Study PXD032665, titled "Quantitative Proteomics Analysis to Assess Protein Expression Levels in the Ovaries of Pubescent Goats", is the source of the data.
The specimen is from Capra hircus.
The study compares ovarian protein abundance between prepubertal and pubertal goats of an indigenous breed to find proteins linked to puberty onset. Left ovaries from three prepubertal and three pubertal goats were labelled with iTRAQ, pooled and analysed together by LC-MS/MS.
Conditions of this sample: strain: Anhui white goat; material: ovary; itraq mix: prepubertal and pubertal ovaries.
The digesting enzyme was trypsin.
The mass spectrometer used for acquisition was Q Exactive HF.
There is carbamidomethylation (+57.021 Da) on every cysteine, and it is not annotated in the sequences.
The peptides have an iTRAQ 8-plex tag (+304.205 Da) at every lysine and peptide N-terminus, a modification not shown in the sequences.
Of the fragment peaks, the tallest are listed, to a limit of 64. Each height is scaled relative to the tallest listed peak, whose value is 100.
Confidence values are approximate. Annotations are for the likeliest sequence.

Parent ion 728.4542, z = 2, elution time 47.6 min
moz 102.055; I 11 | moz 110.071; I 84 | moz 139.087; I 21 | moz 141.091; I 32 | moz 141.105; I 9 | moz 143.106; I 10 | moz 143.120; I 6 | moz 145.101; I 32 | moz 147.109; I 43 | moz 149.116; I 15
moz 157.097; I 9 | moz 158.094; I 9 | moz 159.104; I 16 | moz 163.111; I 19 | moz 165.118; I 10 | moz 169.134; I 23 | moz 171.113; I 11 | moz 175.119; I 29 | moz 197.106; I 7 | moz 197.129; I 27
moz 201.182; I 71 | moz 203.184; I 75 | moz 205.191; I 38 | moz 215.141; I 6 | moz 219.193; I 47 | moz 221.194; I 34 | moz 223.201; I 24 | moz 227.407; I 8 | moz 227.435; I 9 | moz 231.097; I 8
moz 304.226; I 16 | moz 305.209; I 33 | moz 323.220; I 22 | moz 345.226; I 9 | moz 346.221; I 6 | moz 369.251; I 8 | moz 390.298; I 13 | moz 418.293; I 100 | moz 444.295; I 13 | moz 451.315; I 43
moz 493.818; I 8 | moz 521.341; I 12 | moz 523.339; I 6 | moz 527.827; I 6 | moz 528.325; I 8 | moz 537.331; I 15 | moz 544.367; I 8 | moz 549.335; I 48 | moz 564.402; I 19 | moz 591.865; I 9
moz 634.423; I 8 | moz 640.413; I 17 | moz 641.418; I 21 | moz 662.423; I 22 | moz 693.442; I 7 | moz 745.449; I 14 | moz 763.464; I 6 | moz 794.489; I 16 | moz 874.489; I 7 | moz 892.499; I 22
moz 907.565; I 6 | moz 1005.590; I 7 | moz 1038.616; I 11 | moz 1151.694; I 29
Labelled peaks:
ion	m/z
y1 +K	451.315
y2 +L	564.402
y3 +E	693.442
y4 +T	794.489
y5 +L	907.565
y6 +M	1038.616
b1 +L	418.293
b2 +M	549.335
b3 +L	662.423
b4 +T	763.464
b5 +E	892.499
b6 +L	1005.590
b4-H2O	745.449
b5-H2O	874.489
a1	390.298
a2	521.341
a3	634.423
imm E	102.055
intact tag	305.209
Rank 1: LMLTELK
Assignment confidence: 99%
Mods: only the fixed ones; Molecular formula: C52[13C]14H118N14[15N]2O17S; Precursor mass error: -3.7 ppm; Cleavages seen: 6 of 6; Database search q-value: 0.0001; Source protein: Nesprin-2 (SYNE2, A0A452F2C5); Position in protein: 2175-2181; Taxon: Capra hircus; Observed mass: 1454.894 Da; Order not shown by the fragments: none